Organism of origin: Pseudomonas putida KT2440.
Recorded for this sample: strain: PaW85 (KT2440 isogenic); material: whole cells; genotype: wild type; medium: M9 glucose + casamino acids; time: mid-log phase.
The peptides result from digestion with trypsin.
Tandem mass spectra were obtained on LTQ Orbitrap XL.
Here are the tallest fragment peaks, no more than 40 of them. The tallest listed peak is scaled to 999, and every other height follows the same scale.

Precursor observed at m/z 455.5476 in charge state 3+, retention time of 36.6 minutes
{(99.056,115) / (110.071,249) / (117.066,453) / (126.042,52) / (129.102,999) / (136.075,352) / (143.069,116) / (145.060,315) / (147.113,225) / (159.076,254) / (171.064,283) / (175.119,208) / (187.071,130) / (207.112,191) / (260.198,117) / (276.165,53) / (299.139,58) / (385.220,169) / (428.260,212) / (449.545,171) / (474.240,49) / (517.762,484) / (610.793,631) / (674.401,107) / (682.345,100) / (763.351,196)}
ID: GSGESALDKDQ[Deamidated]TR [fairly confident, 95%]
Calculated mass: 1363.6216 Da
Mass error: -0.4 ppm
Intensity explained: 47%
Cleavages seen: 6 of 12
Protein match: Outer-membrane porin E (oprE, Q88R99)
Taxon: Pseudomonas putida
Precursor neutral mass: 1363.621 Da
Order taken from the database: G1-S2, G3-E4, A6-L7, D8-Q11
Assignments:
- 610.793: y11++
- 517.762: y9++
- 117.066: a2+
- 145.060: b2+
- 159.076: internal SA
- 175.119: y1+
- 763.351: y6+
- 449.545: precursor-H2O+++
- 187.071: internal GE
- 276.165: y2+
- 474.240: y8++